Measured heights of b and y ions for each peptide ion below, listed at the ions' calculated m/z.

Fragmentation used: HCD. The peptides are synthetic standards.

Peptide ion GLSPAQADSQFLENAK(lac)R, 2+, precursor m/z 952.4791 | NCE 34
171.11 (16) b2
175.12 (52) y1
258.14 (15) b3
375.24 (14) y2
426.23 (4) b5
446.27 (16) y3
554.29 (5) b6
560.32 (45) y4
689.36 (45) y5
802.44 (45) y6
823.91 (24) y14(2+)
949.51 (51) y7
1077.57 (18) y8
1164.60 (75) y9
1279.63 (78) y10
1350.66 (100) y11
1478.72 (24) y12
1549.76 (15) y13
1646.81 (18) y14

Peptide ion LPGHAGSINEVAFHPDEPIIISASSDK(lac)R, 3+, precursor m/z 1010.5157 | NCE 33
175.12 (13) y1
211.14 (11) b2
268.17 (6) b3
367.20 (2) b8(2+)
375.24 (68) y2
405.22 (16) b4
476.26 (12) b5
488.75 (8) b10(2+)
490.26 (2) y3
533.28 (3) b6
538.28 (5) b11(2+)
573.80 (5) b12(2+)
577.29 (4) y4
620.32 (4) b7
629.85 (2) y11(2+)
664.33 (7) y5
715.86 (9) b14(2+)
733.40 (4) b8
735.36 (13) y6
800.41 (8) y14(2+)
821.90 (6) b16(2+)
822.40 (40) y7
868.94 (12) y15(2+)
886.42 (17) b17(2+)
934.95 (5) b18(2+)
935.48 (34) y8
942.48 (4) y16(2+)
976.48 (14) b10
978.00 (7) y17(2+)
991.49 (9) b19(2+)
1027.53 (7) y18(2+)
1048.03 (8) b20(2+)
1048.56 (27) y9
1075.55 (11) b11
1104.58 (3) b21(2+)
1146.59 (18) b12
1149.07 (5) y20(2+)
1161.65 (5) y10
1205.62 (2) y21(2+)
1249.13 (4) y22(2+)
1258.70 (60) y11
1277.64 (28) y23(2+)
1293.66 (31) b13
1313.16 (23) y24(2+)
1328.16 (3) b26(2+)
1381.69 (4) y25(2+)
1387.74 (24) y12
1410.20 (8) y26(2+)
1430.72 (13) b14
1502.77 (10) y13
1599.82 (100) y14
1736.88 (9) y15

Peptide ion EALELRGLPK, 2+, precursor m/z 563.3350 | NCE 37
147.11 (23) y1
201.09 (37) b2
244.17 (100) y2
314.17 (5) b3
342.23 (4) y6(2+)
357.25 (1) y3
406.75 (3) y7(2+)
414.27 (4) y4
443.21 (2) b4
463.30 (14) y8(2+)
498.81 (10) y9(2+)
570.37 (10) y5
683.46 (33) y6
712.40 (6) b6
769.42 (19) b7
812.50 (41) y7
882.50 (39) b8
925.58 (33) y8
979.56 (5) b9
996.62 (7) y9

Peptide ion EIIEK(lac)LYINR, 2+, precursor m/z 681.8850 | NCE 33
175.12 (35) y1
243.13 (57) b2
289.16 (18) y2
356.22 (6) b3
402.25 (28) y3
439.76 (5) y6(2+)
485.26 (3) b4
504.28 (3) y7(2+)
565.31 (68) y4
617.36 (2) y9(2+)
678.39 (71) y5
685.38 (3) b5
878.51 (66) y6
1007.55 (100) y7
1120.64 (69) y8

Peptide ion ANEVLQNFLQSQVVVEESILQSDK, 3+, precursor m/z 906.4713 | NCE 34
147.11 (100) y1
186.09 (59) b2
315.13 (98) b3
349.17 (35) y3
477.23 (59) y4
527.28 (29) b5
590.31 (75) y5
790.43 (37) y7
919.47 (26) y8
1048.52 (45) y9
1147.58 (63) y10
1246.65 (44) y11

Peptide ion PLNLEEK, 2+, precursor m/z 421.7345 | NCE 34
147.11 (96) y1
211.14 (69) b2
276.16 (66) y2
325.19 (80) b3
373.21 (4) y6(2+)
405.20 (38) y3
438.27 (12) b4
518.28 (45) y4
632.33 (86) y5
745.41 (100) y6

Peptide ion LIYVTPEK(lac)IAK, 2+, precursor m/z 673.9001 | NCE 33
147.11 (21) y1
218.15 (5) y2
227.18 (71) b2
331.23 (6) y3
379.23 (11) y6(2+)
390.24 (30) b3
429.75 (7) y7(2+)
489.31 (3) b4
531.35 (18) y4
590.35 (2) b5
660.39 (7) y5
757.45 (93) y6
858.49 (100) y7
957.56 (40) y8
1120.62 (81) y9
1233.71 (3) y10

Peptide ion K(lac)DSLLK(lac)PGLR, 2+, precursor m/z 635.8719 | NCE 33
175.12 (78) y1
288.20 (4) y2
316.15 (43) b2
345.22 (5) y3
403.18 (33) b3
442.28 (100) y4
516.27 (11) b4
629.35 (5) b5
642.39 (55) y5
755.48 (48) y6
868.56 (23) y7
955.59 (55) y8
1070.62 (30) y9

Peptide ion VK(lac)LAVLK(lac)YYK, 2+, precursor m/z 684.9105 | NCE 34
147.11 (13) y1
300.19 (89) b2
310.18 (15) y2
413.28 (32) b3
473.24 (32) y3
484.31 (26) b4
583.38 (2) b5
635.38 (2) y9(2+)
673.36 (33) y4
696.47 (2) b6
786.44 (34) y5
885.51 (26) y6
956.55 (76) y7
1069.63 (100) y8
1269.75 (8) y9

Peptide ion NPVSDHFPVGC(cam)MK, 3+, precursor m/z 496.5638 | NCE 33
147.11 (14) y1
212.10 (5) b2
278.15 (14) y2
311.17 (5) b3
325.65 (3) b6(2+)
346.17 (29) y6(2+)
399.18 (5) b7(2+)
419.70 (2) y7(2+)
438.18 (7) y3
488.23 (6) y8(2+)
495.21 (68) y4
513.23 (2) b5
545.74 (4) y9(2+)
589.26 (10) y10(2+)
594.27 (26) y5
638.79 (6) y11(2+)
650.29 (8) b6
687.32 (2) y12(2+)
691.33 (100) y6
838.40 (17) y7
894.41 (3) b8

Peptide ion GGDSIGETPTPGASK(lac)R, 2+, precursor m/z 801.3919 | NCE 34
115.05 (3) b2
175.12 (21) y1
230.08 (6) b3
317.11 (18) b4
375.24 (3) y2
430.19 (3) b5
462.27 (2) y3
487.21 (2) b6
590.33 (2) y5
616.26 (2) b7
643.34 (1) y12(2+)
686.86 (2) y13(2+)
687.38 (42) y6
788.43 (5) y7
885.48 (100) y8
986.53 (40) y9
1115.57 (9) y10
1172.59 (72) y11
1285.67 (3) y12
1372.71 (2) y13

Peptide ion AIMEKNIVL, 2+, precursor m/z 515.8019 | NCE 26
132.10 (29) y1
185.13 (31) b2
231.17 (13) y2
316.17 (3) b3
400.72 (6) b7(2+)
423.74 (8) y7(2+)
445.21 (4) b4
450.25 (4) b8(2+)
573.31 (4) b5
586.39 (5) y5
687.35 (29) b6
800.43 (100) b7
846.48 (52) y7
899.50 (23) b8